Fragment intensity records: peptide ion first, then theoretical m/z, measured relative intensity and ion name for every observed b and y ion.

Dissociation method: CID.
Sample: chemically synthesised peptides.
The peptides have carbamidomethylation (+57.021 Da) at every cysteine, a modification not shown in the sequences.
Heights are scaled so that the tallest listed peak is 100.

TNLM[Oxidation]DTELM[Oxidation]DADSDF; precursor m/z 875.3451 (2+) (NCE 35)
-----
1) 281.11   5 <y2>
2) 329.18   6 <b3>
3) 368.15   12 <y3>
4) 476.22   21 <b4>
5) 483.17   20 <y4>
6) 554.21   9 <y5>
7) 591.24   19 <b5>
8) 669.24   56 <y6>
9) 692.29   46 <b6>
10) 816.27   66 <y7>
11) 821.33   99 <b7>
12) 929.36   92 <y8>
13) 934.42   48 <b8>
14) 1058.40   43 <y9>
15) 1081.45   100 <b9>
16) 1159.45   21 <y10>
17) 1196.48   14 <b10>
18) 1267.52   56 <b11>
19) 1274.47   27 <y11>
20) 1382.55   46 <b12>
21) 1421.51   7 <y12>
22) 1469.58   14 <b13>
23) 1534.59   2 <y13>
24) 1584.60   8 <b14>
-----

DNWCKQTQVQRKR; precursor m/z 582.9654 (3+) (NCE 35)
-----
1) 175.12   11 <y1>
2) 230.08   9 <b2>
3) 230.16   9 <y3++>
4) 294.19   1 <y4++>
5) 303.21   5 <y2>
6) 343.72   2 <y5++>
7) 352.64   1 <b5++>
8) 407.75   8 <y6++>
9) 416.16   9 <b3>
10) 458.28   20 <y7++>
11) 459.32   9 <y3>
12) 467.20   10 <b7++>
13) 522.31   52 <y8++>
14) 531.23   20 <b8++>
15) 580.76   1 <b9++>
16) 586.35   7 <y9++>
17) 587.37   2 <y4>
18) 644.79   8 <b10++>
19) 666.37   89 <y10++>
20) 686.44   10 <y5>
21) 704.28   19 <b5>
22) 722.84   13 <b11++>
23) 759.41   100 <y11++>
24) 786.89   49 <b12++>
25) 814.50   5 <y6>
26) 816.43   44 <y12++>
27) 832.34   3 <b6>
28) 915.55   1 <y7>
29) 933.39   3 <b7>
30) 1061.45   1 <b8>
31) 1160.52   1 <b9>
32) 1288.57   1 <b10>
33) 1331.73   1 <y10>
-----

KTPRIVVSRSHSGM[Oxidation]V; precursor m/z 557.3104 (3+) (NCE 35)
-----
1) 230.15   2 <b2>
2) 242.16   1 <b4++>
3) 265.12   7 <y2>
4) 298.70   1 <b5++>
5) 317.14   1 <y6++>
6) 322.14   3 <y3>
7) 327.20   1 <b3>
8) 348.23   2 <b6++>
9) 395.19   1 <y7++>
10) 397.77   5 <b7++>
11) 409.18   8 <y4>
12) 441.28   5 <b8++>
13) 483.30   4 <b4>
14) 488.24   8 <y9++>
15) 546.23   51 <y5>
16) 562.85   1 <b10++>
17) 594.31   2 <y11++>
18) 596.39   2 <b5>
19) 631.38   58 <b11++>
20) 633.27   3 <y6>
21) 672.36   4 <y12++>
22) 674.89   10 <b12++>
23) 695.46   13 <b6>
24) 703.40   50 <b13++>
25) 720.89   100 <y13++>
26) 771.41   71 <y14++>
27) 776.92   61 <b14++>
28) 789.37   2 <y7>
29) 794.52   2 <b7>
30) 876.40   4 <y8>
31) 881.56   1 <b8>
32) 975.47   2 <y9>
33) 1074.54   1 <y10>
34) 1187.62   1 <y11>
-----

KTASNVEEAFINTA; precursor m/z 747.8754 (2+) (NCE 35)
-----
1) 230.15   1 <b2>
2) 301.19   1 <b3>
3) 305.15   7 <y3>
4) 388.22   1 <b4>
5) 418.23   7 <y4>
6) 430.21   1 <b8++>
7) 465.73   1 <b9++>
8) 502.26   1 <b5>
9) 539.26   3 <b10++>
10) 565.30   14 <y5>
11) 595.81   5 <b11++>
12) 601.33   11 <b6>
13) 636.34   6 <y6>
14) 652.83   11 <b12++>
15) 703.35   100 <b13++>
16) 730.37   20 <b7>
17) 765.38   3 <y7>
18) 859.42   14 <b8>
19) 894.42   7 <y8>
20) 930.45   27 <b9>
21) 993.49   2 <y9>
22) 1077.52   40 <b10>
23) 1107.53   1 <y10>
24) 1190.61   52 <b11>
25) 1194.56   1 <y11>
26) 1265.60   1 <y12>
27) 1304.65   8 <b12>
28) 1366.65   1 <y13>
-----